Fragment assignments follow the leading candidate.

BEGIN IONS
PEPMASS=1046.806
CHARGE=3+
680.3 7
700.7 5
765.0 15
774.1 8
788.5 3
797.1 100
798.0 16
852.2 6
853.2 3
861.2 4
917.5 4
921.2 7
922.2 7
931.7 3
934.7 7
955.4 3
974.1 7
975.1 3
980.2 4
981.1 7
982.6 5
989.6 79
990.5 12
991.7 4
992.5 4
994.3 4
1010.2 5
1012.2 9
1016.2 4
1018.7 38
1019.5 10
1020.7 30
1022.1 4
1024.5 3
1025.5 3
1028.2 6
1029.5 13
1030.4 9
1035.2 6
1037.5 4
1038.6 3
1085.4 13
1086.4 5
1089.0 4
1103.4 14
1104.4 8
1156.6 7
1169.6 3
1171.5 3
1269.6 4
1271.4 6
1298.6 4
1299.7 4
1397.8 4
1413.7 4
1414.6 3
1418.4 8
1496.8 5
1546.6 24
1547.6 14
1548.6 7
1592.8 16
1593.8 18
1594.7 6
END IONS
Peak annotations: 1085.4 = y10 | 1156.6 = y11 +A | 1269.6 = y12 +I | 1592.8 = y15 +PPE | 797.1 = y15++ | 1018.7 = y19++ | 1103.4 = b10 | 1271.4 = b12 +PA | 1546.6 = b14 +FQ | 774.1 = b14++ | 1169.6 = b22++ | 1496.8 = b28++ | 765.0 = b14-H2O++ | 1104.4 = b10 M+1 | 1547.6 = b14 M+1 | 1593.8 = y15 M+1
Possible identities:
1) DDTC[Carbamidomethyl]HTSQGTPAFQPPEIANGLESFSGFK 0.90
Modified residues: carbamidomethylation on C4 | Formula: C136H200N36O48S | Theoretical neutral mass: 3137.4036 Da | Intensity explained: 45% | Observed mass: 3137.396 Da

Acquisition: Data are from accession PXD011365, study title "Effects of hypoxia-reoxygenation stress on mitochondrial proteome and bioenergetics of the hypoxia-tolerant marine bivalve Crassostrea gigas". The sample originates from Magallana gigas. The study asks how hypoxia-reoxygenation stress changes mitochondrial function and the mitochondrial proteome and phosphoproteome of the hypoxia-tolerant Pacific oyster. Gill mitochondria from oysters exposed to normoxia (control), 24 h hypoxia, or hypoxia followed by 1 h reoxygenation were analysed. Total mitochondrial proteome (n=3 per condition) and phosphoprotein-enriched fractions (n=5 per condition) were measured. Sample conditions: material: gill mitochondria; extract: phosphoprotein-enriched mitochondrial proteins. The enzyme used for digestion was trypsin. Expect fragment mass errors of up to 0.5 m/z.